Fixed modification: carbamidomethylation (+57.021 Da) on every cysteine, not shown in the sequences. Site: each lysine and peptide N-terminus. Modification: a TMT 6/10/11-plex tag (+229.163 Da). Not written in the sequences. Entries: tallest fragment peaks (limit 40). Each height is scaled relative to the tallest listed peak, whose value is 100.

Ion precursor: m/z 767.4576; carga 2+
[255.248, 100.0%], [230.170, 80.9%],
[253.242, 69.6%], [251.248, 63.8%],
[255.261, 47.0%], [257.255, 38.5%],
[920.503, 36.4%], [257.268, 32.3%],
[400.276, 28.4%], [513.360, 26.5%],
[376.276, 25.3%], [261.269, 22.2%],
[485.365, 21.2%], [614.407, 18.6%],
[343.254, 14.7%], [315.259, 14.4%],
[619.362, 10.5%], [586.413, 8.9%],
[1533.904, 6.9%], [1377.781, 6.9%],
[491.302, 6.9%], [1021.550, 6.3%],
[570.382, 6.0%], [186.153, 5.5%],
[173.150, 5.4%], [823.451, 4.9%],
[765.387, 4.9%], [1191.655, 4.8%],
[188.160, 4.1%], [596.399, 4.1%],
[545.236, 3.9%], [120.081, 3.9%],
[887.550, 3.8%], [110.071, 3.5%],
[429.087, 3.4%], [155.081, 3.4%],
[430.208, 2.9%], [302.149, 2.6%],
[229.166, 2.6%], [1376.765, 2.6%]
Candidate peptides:
#1 LGLTPGFQDK	firm
Molecular formula: C65[13C]8H118N14[15N]2O19 | Explained intensity: 44% | Cleavages seen: 8 of 9 | Protein: Glutamate dehydrogenase (A0A3Q2DEG7) | Protein positions: 246-255 | Termini: one end was not made by the enzyme
Identified fragments: 120.081 imm F, 230.170 intact tag, 302.149 PGF internal, 315.259 a1, 343.254 b1, 376.276 y1, 400.276 b2, 430.208 PGFQ internal, 485.365 a3, 491.302 y2, 513.360 b3, 545.236 PGFQD internal, 586.413 a4, 596.399 b4-H2O, 614.407 b4, 619.362 y3, 823.451 y5, 920.503 y6, 1021.550 y7, 1191.655 y9, 1533.904 prec

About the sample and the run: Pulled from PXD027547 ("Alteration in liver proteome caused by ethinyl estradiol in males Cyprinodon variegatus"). The material is from Cyprinodon variegatus. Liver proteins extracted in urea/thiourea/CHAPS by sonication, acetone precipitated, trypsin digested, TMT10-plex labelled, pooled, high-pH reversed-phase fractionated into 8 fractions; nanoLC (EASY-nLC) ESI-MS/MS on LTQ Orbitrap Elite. Sample details: run type: fraction series; material: liver; sex: male; TMT mix: 5 ethinyl estradiol 100 ng/L pools and 5 solvent control (DMSO) pools; time: 7 days exposure. Peptides were generated by digestion with trypsin. Spectra from LTQ Orbitrap Elite.